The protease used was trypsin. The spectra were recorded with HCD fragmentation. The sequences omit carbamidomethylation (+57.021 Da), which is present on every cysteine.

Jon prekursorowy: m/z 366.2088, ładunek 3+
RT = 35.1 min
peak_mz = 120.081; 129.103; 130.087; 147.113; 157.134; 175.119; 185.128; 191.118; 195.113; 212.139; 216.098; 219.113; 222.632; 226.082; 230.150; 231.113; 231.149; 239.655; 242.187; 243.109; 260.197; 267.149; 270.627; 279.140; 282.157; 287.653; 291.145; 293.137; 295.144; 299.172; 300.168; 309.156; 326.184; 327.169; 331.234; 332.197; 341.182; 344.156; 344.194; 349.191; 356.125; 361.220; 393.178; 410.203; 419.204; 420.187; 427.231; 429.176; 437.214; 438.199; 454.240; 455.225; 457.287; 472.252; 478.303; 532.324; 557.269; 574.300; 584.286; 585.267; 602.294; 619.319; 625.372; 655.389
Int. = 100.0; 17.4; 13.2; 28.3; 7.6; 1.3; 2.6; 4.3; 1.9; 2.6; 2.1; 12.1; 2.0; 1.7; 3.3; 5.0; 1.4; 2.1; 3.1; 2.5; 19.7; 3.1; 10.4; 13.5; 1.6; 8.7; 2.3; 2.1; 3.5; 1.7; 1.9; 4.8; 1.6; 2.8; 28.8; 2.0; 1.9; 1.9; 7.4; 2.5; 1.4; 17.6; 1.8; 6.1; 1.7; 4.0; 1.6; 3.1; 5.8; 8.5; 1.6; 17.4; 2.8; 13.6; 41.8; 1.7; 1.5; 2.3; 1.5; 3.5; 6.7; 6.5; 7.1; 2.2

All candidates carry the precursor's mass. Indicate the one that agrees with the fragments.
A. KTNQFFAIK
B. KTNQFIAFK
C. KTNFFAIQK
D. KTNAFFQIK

Option A.

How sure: confident, 99%
Annotated peaks: {"120.08": "immonium F", "129.10": "y1-18", "130.09": "y1-17", "147.11": "y1", "157.13": "AI-28 internal", "185.13": "AI internal", "191.12": "FA-28 internal", "212.14": "b2-18", "216.10": "TN internal", "219.11": "FA internal", "230.15": "b2", "239.66": "y4^2", "242.19": "y2-18", "243.11": "NQ internal", "260.20": "y2", "267.15": "FF-28 internal", "295.14": "FF internal", "326.18": "b3-18", "327.17": "b3-17", "331.23": "y3", "332.20": "FAI internal", "344.16": "TNQ internal", "344.19": "b3", "454.24": "b4-18", "455.23": "b4-17", "472.25": "b4", "478.30": "y4", "602.29": "b5-17", "619.32": "b5", "625.37": "y5"}